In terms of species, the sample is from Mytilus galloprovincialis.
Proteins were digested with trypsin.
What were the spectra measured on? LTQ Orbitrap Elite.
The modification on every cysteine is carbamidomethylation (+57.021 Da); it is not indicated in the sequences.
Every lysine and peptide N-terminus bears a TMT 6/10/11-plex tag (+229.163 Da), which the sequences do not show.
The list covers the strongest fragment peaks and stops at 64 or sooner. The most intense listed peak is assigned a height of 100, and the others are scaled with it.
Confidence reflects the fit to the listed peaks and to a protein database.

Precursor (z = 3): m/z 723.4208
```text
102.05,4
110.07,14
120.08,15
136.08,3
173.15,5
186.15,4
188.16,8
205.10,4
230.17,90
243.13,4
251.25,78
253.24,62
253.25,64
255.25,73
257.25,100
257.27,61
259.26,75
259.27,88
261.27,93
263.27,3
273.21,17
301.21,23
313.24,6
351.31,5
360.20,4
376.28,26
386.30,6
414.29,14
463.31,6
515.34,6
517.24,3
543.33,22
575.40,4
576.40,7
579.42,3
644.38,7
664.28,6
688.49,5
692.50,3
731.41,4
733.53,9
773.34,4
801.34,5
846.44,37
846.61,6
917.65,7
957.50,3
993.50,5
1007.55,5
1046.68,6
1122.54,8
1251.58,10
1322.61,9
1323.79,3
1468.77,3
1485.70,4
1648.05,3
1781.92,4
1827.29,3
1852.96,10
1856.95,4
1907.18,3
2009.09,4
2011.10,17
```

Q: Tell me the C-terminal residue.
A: Lysine, i.e. K.

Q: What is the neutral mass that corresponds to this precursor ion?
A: 2167.241 Da = 3 × (m/z − 1.00728).

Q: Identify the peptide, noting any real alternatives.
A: ALETSDFEEAIKK (confident, 99%)

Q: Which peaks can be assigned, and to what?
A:
Imm-E 102.05
Imm-F 120.08
whole tag 230.17
a1 273.21
b1 301.21
y1 376.28
a2 386.30
b2 414.29
a3 515.34
b3 543.33
b4 644.38
b5 731.41
y2 733.53
b6 846.44
y3 846.61
y4 917.65
b7 993.50
y5 1046.68
b8 1122.54
b9 1251.58
b10 1322.61